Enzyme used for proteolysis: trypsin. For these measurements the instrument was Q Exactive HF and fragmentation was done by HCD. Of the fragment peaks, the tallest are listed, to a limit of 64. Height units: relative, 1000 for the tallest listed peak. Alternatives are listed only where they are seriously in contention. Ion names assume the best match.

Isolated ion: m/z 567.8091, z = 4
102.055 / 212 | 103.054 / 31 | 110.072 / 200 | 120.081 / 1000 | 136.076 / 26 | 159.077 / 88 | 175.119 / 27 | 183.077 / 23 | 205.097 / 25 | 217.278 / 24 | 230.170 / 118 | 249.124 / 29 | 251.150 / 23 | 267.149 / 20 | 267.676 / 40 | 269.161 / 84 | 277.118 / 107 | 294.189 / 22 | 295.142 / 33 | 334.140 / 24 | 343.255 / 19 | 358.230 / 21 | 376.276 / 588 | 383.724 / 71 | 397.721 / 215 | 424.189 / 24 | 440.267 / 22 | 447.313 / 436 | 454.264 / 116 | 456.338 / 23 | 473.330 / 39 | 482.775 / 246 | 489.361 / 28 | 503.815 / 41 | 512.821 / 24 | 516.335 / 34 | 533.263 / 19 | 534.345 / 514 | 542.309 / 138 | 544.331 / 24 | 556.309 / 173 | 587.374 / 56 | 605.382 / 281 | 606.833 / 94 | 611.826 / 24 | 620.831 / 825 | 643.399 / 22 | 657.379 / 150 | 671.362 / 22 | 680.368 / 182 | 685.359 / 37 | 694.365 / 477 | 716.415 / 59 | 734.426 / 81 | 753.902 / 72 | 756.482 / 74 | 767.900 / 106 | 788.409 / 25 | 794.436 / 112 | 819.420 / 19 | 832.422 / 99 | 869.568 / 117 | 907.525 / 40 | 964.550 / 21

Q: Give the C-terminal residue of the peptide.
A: Lysine (K)

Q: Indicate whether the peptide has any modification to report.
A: Yes. Present: a TMT 6/10/11-plex tag on the N-terminus and a TMT 6/10/11-plex tag on K16.

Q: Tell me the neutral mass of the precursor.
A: A neutral mass of 2267.207 Da follows from (m/z − 1.00728) × 4.

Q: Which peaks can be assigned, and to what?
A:
y1 376.276
y2 447.313
y3 534.345
y3 2+ 267.676
y4 605.382
y5 734.426
b1 358.230
b4 657.379
b5 794.436
b5 2+ 397.721
b6 907.525
b6 2+ 454.264
b7 964.550
b7 2+ 482.775
b8 2+ 556.309
b9 2+ 620.831
b10 2+ 694.365
b11 2+ 767.900
b12 2+ 832.422
y3-H2O 516.335
y4-H2O 587.374
y4-H2O 2+ 294.189
y5-H2O 716.415
b9-H2O 2+ 611.826
b10-H2O 2+ 685.359
internal AS 159.077
internal GF 205.097
internal FE-CO 249.124
internal HL 251.150
internal FF-CO 267.149
internal FE 277.118
internal FF 295.142
internal GFE 334.140
internal FEF 424.189
E immonium 102.055
H immonium 110.072
F immonium 120.081
tag ion 230.170

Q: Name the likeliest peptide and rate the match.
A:
#1 [TMT6plex]-QLADHLGFEFFEASAK[TMT6plex] (99%)

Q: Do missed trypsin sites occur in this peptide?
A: No missed cleavages.

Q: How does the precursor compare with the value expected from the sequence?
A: Expected m/z 567.8071; deviation +3.6 ppm.